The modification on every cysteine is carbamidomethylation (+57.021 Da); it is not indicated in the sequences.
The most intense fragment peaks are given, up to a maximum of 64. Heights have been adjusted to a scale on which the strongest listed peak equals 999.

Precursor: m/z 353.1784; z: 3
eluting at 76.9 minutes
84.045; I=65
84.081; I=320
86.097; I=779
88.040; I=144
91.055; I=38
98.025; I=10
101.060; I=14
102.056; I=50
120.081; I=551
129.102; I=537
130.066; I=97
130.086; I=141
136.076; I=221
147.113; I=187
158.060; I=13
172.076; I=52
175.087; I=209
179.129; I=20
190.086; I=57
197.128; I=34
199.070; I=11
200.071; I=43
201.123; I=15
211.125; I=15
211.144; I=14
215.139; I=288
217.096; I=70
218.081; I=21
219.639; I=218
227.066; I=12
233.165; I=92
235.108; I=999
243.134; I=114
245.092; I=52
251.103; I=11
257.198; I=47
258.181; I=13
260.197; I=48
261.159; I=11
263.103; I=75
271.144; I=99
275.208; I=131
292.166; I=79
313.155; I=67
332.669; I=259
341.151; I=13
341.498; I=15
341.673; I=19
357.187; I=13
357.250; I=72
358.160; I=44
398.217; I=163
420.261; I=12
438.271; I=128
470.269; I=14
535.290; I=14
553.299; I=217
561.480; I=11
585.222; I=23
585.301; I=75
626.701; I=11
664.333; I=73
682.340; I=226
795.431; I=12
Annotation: 235.108 a(2)+, 86.097 imm(L/I), 120.081 imm(F), 129.102 y(1)-H2O+, 84.081 imm(K-NH3), 215.139 internal-LE-CO, 332.669 y(5)-H2O++, 682.340 y(5)+, 136.076 imm(Y), 219.639 y(3)++, 553.299 y(4)+, 147.113 y(1)+, 398.217 y(6)++, 88.040 a(1)+, 130.086 y(1)-NH3+, 275.208 y(2)+, 438.271 y(3)+, 243.134 internal-LE, 233.165 internal-FL-CO, 292.166 internal-YK, 263.103 b(2)+, 664.333 y(5)-H2O+, 84.045 imm(E-H2O), 245.092 b(2)-H2O+, 102.056 imm(E), 257.198 y(2)-H2O+, 358.160 internal-LED, 341.673 y(5)++, 211.125 y(3)-NH3++, 535.290 y(4)-H2O+, 258.181 y(2)-NH3+, 795.431 y(6)+, 420.261 y(3)-H2O+, 261.159 internal-FL
Best match: DFLEDYKK (99%)
Theoretical neutral mass: 1056.5128 Da
Backbone bonds with an ion: 6 of 7
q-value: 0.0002
Species: Helicobacter pylori
Neutral mass: 1056.513 Da

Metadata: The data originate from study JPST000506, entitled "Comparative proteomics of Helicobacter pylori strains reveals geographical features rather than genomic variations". The study profiles the whole proteomes of 7 Helicobacter pylori strains by LC-MS/MS. It searches the data against a non-redundant tryptic peptide database built from 52 sequenced H. pylori genomes, so that strains without a sequenced genome can also be analysed. Strains are clustered by proteome profile and compared with genome-based clustering, and phosphorylation sites are identified. Sample conditions: organism: Helicobacter pylori. Proteins were subjected to digestion with trypsin.